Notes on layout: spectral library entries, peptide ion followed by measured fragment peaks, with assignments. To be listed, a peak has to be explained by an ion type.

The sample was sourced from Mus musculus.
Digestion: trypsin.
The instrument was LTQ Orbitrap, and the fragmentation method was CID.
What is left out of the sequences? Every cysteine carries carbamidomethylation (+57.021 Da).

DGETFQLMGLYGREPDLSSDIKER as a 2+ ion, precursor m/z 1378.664
528.312: 1.9 = y4-17; 545.340: 39.7 = y4; 747.398: 1.1 = y6; 834.429: 1.7 = y7; 917.964: 1.0 = y16^2
929.503: 5.9 = y8-18; 947.513: 77.3 = y8; 1141.583: 3.3 = y10-18; 1159.592: 16.9 = y10; 1177.587: 1.1 = y20^2
1219.109: 1.5 = y21-18^2; 1228.115: 11.5 = y21^2; 1270.624: 2.6 = y11-18; 1288.634: 1.2 = y11; 1292.640: 2.0 = y22^2
1312.141: 13.6 = y23-18^2; 1321.146: 100.0 = y23^2; 1468.683: 2.8 = b13; 1569.732: 1.7 = a14; 1580.711: 1.4 = b14-17
1597.723: 8.1 = b14; 1694.777: 11.5 = b15; 1791.790: 3.9 = b16-18; 1792.786: 6.0 = b16-17; 1809.803: 38.9 = b16
1922.890: 1.1 = b17
Conf.: confident, 99%